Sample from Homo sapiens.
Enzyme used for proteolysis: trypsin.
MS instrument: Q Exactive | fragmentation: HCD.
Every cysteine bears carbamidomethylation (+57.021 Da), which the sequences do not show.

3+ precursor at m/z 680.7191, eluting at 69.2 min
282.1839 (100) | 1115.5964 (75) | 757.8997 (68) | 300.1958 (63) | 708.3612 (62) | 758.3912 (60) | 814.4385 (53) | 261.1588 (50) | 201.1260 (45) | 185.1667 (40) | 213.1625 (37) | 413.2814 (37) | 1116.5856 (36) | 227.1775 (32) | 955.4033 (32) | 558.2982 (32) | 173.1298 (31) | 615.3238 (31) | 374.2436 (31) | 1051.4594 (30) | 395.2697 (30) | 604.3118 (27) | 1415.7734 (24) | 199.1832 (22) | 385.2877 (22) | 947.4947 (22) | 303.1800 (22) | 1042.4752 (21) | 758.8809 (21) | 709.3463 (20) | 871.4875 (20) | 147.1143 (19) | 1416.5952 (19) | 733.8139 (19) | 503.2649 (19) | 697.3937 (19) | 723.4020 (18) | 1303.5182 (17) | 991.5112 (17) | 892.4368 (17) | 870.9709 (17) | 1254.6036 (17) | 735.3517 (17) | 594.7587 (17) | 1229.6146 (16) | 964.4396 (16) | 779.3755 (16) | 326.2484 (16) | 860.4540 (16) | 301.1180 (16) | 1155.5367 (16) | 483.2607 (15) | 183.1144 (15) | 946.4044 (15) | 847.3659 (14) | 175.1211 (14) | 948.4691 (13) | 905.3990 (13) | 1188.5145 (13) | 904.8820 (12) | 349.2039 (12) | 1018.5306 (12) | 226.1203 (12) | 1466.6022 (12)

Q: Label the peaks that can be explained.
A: y(1) (147.1143), a(2) (173.1298), b(2)-H2O (183.1144), int VI-CO (185.1667), int IL-CO (199.1832), b(2) (201.1260), int VI (213.1625), int IL (227.1775), y(2) (261.1588), b(3)-H2O (282.1839), b(3) (300.1958), int GEN (301.1180), int VIL (326.2484), y(3) (374.2436), a(4) (385.2877), b(4)-H2O (395.2697), b(4) (413.2814), y(10)^2+ (558.2982), y(11)^2+ (615.3238), y(13)^2+ (708.3612), y(6) (723.4020), y(14)^2+ (757.8997), y(15)^2+ (814.4385), y(7) (860.4540), y(16)^2+ (870.9709), y(8) (947.4947), y(9) (1018.5306), y(10) (1115.5964), y(11) (1229.6146)

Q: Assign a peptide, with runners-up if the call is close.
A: LSVILVGENPASHSYVLNK (confident, 99%)